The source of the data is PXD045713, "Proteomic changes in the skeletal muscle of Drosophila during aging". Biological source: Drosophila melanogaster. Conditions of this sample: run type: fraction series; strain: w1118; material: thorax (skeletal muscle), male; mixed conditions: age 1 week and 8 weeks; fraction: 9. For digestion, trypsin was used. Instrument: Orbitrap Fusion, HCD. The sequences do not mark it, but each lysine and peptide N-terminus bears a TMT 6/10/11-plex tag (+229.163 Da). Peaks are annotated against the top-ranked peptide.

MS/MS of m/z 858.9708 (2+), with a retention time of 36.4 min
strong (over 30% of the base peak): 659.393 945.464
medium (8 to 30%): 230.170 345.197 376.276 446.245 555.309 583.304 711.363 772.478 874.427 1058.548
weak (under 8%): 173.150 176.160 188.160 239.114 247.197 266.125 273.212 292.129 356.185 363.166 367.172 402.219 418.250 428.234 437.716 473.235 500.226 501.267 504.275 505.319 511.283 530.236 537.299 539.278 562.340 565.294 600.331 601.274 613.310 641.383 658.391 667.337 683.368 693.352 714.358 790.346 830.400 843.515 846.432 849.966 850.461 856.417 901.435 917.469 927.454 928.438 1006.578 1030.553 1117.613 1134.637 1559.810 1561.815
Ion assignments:
376.276 → y1 +K
505.319 → y2 +E
562.340 → y3 +G
659.393 → y4 +P
772.478 → y5 +I
843.515 → y6 +A
1006.578 → y7 +Y
1134.637 → y8 +Q
345.197 → b1 +D
446.245 → b2 +T
583.304 → b3 +H
711.363 → b4 +Q
874.427 → b5 +Y
437.716 → b5 2+
945.464 → b6 +A
473.235 → b6 2+
1058.548 → b7 +I
641.383 → y4-H2O
1117.613 → y8-NH3
428.234 → b2-H2O
565.294 → b3-H2O
693.352 → b4-H2O
856.417 → b5-H2O
927.454 → b6-H2O
928.438 → b6-NH3
418.250 → a2
555.309 → a3
683.368 → a4
846.432 → a5
917.469 → a6
1030.553 → a7
849.966 → p-H2O 2+
850.461 → p-NH3 2+
239.114 → TH internal
266.125 → HQ internal
292.129 → QY internal
363.166 → QYA internal
367.172 → THQ internal
500.226 → HQYA internal
530.236 → THQY internal
230.170 → cleaved tag
Candidate peptides:
#1 DTHQYAIPGEK 99%
Mods: only the fixed ones; Molecular formula: C71[13C]8H123N17[15N]2O23; Monoisotopic mass: 1715.9248 Da; Precursor error: +1.3 ppm; Bonds covered: 10 of 10; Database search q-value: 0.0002